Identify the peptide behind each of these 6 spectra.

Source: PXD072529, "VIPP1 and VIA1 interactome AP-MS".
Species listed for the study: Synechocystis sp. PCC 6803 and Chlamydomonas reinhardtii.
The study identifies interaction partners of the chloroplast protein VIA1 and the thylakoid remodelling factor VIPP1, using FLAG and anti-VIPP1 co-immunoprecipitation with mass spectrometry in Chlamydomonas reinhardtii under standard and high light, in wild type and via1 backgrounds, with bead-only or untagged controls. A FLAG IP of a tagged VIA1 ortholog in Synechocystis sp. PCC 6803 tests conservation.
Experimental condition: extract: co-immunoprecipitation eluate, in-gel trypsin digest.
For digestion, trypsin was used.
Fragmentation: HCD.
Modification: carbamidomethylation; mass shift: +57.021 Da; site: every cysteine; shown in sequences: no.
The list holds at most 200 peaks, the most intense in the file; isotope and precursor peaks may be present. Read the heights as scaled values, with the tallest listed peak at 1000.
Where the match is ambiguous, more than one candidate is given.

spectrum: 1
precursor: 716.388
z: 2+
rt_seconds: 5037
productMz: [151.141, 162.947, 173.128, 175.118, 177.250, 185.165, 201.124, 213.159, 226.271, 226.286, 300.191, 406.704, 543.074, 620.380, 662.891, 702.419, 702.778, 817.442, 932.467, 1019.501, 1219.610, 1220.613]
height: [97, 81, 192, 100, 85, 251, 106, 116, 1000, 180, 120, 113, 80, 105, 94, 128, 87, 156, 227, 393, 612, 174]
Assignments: 175.118 is y1, 702.419 is y6, 817.442 is y7, 932.467 is y8, 1019.501 is y9, 1219.610 is y11, 213.159 is b2, 300.191 is b3, 185.165 is a2, 173.128 is internal-LS-CO, 201.124 is internal-LS, 1220.613 is y11 iso1
Sequence: VLSLSDDTIAEIR, high
Mods: none
Share of listed intensity explained: 57%
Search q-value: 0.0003
Source protein: RNA helicase (CHLRE_03g158750v5, A0A2K3DW82)
Location: 89-101
Taxon: Chlamydomonas reinhardtii

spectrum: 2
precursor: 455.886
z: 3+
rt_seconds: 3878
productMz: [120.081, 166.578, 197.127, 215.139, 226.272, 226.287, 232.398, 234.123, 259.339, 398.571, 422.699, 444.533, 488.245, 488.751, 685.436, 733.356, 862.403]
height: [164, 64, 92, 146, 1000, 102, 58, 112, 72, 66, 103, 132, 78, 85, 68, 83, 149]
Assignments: 733.356 is y5, 862.403 is y6, 488.245 is y7++, 422.699 is y6-H2O++, 234.123 is a2, 120.081 is F immonium, 488.751 is y7++ iso1
Sequence: NFEIEEWRDK, fairly high
Mods: none
Share of listed intensity explained: 30%
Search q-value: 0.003
Source protein: Elongation factor 3 (CHLRE_04g222700v5, A8ISZ1)
Location: 390-399
Taxon: Chlamydomonas reinhardtii

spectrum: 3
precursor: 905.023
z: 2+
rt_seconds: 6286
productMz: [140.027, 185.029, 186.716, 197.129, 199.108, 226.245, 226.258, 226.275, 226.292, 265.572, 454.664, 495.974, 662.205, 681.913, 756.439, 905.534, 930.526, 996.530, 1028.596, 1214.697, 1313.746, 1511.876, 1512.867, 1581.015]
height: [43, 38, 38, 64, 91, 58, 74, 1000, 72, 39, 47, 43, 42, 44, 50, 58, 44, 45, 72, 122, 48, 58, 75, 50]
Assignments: 1028.596 is y9, 1214.697 is y11, 1511.876 is y14, 756.439 is y14++, 197.129 is b2, 1512.867 is y14 iso1
Sequence: VPTPTVSVVDLVVQVEK, fairly high
Mods: none
Share of listed intensity explained: 19%
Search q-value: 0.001
Source protein: Glyceraldehyde-3-phosphate dehydrogenase A, chloroplastic (GAPA, P50362)
Location: 272-288
Taxon: Chlamydomonas reinhardtii

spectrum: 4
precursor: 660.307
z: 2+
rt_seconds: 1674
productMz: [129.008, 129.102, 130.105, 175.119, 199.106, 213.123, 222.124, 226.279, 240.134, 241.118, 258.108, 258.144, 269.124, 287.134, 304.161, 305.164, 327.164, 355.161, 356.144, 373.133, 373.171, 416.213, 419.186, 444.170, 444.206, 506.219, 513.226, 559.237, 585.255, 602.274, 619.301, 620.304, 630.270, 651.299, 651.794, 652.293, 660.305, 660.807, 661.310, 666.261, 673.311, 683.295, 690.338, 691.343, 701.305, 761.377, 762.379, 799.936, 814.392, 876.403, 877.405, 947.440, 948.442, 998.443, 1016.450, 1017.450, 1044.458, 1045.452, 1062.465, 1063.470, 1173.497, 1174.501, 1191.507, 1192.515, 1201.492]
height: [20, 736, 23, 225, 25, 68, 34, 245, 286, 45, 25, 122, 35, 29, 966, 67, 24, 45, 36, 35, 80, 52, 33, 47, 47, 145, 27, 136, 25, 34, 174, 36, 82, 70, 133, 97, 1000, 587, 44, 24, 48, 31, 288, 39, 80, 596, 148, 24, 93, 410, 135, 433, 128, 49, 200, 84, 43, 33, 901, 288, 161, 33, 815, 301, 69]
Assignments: 175.119 is y1, 304.161 is y2, 419.186 is y3, 506.219 is y4, 619.301 is y5, 690.338 is y6, 761.377 is y7, 876.403 is y8, 947.440 is y9, 1062.465 is y10, 1191.507 is y11, 258.144 is b2, 373.171 is b3, 444.206 is b4, 559.237 is b5, 630.270 is b6, 701.305 is b7, 814.392 is b8, 1016.450 is b10, 287.134 is y2-NH3, 602.274 is y5-NH3, 673.311 is y6-NH3, 1044.458 is y10-H2O, 1173.497 is y11-H2O, 240.134 is b2-H2O, 241.118 is b2-NH3, 355.161 is b3-H2O, 356.144 is b3-NH3, 683.295 is b7-H2O, 998.443 is b10-H2O, 416.213 is a4, 651.299 is p-H2O++, 651.794 is p-NH3++, 660.305 is p++, 258.108 is internal-ADA, 373.133 is internal-DADA, 305.164 is y2 iso1, 620.304 is y5 iso1, 652.293 is p-NH3++ iso1, 660.807 is p++ iso1, 661.310 is p++ iso2, 691.343 is y6 iso1, 762.379 is y7 iso1, 877.405 is y8 iso1, 948.442 is y9 iso1, 1017.450 is b10 iso1, 1063.470 is y10 iso1, 1174.501 is y11-H2O iso1, 1192.515 is y11 iso1
Sequence: KEDADAALSDER, high
Mods: none
Share of listed intensity explained: 87%
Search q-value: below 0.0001
Source protein: Eukaryotic translation initiation factor 3 subunit B (CHLRE_03g190100v5, A8IRV6)
Location: 123-134
Taxon: Chlamydomonas reinhardtii

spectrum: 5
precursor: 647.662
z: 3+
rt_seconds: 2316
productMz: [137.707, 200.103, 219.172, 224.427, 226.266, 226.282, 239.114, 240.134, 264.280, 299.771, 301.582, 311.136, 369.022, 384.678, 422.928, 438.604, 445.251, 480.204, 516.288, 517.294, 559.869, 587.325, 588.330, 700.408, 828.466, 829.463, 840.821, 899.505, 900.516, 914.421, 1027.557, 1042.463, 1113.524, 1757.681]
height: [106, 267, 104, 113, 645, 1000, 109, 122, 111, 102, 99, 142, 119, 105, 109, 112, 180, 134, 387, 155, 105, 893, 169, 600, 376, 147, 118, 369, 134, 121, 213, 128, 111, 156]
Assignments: 445.251 is y4, 516.288 is y5, 587.325 is y6, 700.408 is y7, 828.466 is y8, 899.505 is y9, 1027.557 is y10, 914.421 is b8, 1113.524 is b10, 240.134 is b2-H2O, 384.678 is b7-H2O++, 200.103 is internal-AQ, 517.294 is y5 iso1, 588.330 is y6 iso1, 829.463 is y8 iso1, 900.516 is y9 iso1
Sequence: EKEEAQAQQAQLAAAAQR, fairly high
Mods: none
Share of listed intensity explained: 55%
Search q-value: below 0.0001
Source protein: Kinesin motor domain-containing protein (CHLRE_13g588600v5, A0A2K3D0X3)
Location: 508-525
Taxon: Chlamydomonas reinhardtii

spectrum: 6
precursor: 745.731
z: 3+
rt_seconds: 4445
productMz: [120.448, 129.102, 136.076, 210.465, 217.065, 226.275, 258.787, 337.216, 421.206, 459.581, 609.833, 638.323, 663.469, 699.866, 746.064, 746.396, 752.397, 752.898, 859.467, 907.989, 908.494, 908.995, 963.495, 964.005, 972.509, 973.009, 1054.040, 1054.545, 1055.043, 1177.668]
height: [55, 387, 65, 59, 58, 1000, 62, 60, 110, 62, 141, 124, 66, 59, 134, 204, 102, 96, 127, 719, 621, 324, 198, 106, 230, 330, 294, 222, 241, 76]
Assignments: 638.323 is y5, 963.495 is y8, 609.833 is y10++, 752.397 is y13++, 859.467 is y15++, 907.989 is y16++, 972.509 is y17++, 1054.040 is y18++, 421.206 is b3, 136.076 is Y immonium, 752.898 is y13++ iso1, 908.494 is y16++ iso1, 908.995 is y16++ iso2, 973.009 is y17++ iso1, 1054.545 is y18++ iso1, 1055.043 is y18++ iso2
Sequence: KYEPTIGVEVRPLDFTTNR, fairly high
Mods: none
Share of listed intensity explained: 62%
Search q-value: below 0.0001
Source protein: GTP-binding nuclear protein (CHLRE_03g191050v5, A8IRX5)
Location: 42-60
Taxon: Chlamydomonas reinhardtii